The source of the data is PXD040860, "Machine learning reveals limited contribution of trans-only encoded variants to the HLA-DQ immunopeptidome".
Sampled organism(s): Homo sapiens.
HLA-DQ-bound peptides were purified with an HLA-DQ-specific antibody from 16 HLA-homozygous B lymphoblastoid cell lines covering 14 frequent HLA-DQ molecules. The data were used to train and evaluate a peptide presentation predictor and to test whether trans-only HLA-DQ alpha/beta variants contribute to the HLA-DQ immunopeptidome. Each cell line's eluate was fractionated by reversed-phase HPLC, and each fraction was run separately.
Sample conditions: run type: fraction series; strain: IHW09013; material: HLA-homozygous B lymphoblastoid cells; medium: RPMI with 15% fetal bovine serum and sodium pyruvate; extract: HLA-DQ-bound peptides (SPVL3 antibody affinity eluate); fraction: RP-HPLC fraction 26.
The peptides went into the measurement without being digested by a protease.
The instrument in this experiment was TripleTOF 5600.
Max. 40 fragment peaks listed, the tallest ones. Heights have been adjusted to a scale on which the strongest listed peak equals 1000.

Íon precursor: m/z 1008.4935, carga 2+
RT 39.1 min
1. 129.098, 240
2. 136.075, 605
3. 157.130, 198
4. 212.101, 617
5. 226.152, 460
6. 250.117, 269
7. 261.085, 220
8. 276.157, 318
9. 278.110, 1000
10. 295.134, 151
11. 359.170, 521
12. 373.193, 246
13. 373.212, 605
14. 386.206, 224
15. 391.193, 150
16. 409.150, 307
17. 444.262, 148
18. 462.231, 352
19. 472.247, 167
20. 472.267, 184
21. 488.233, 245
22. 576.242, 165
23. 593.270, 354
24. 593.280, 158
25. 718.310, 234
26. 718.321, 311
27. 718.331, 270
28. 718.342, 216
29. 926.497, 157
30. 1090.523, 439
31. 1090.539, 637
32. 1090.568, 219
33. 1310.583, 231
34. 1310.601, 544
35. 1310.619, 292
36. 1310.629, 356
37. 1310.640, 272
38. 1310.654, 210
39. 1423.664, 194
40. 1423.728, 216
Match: AIYNMIGYPNFIMDPKE
ID confidence: fairly high, 90%
Chemical formula: C93H138N20O26S2 | Precursor mass error: +9.5 ppm | Share of listed intensity explained: 42% | Cleavages seen: 7 of 16 | Protein: Endothelin-converting enzyme 1 (ECE1, P42892) | Taxon: Homo sapiens | Measured neutral mass: 2014.972 Da | Order taken from the database: A1-N4, G7-Y8, P9-M13, K16-E17
Labelled peaks: 276.16 y2, 373.21 y3, 488.23 y4, 1090.52 y9, 1310.60 y11, 1423.66 y12, 462.23 b4, 593.28 b5, 576.24 b5-17, 157.13 a2, 359.17 int(NMI), 391.19 int(IYN), 409.15 int(YNM), 472.25 int(PNFI), 718.32 int(PNFIMD), 136.08 Y immonium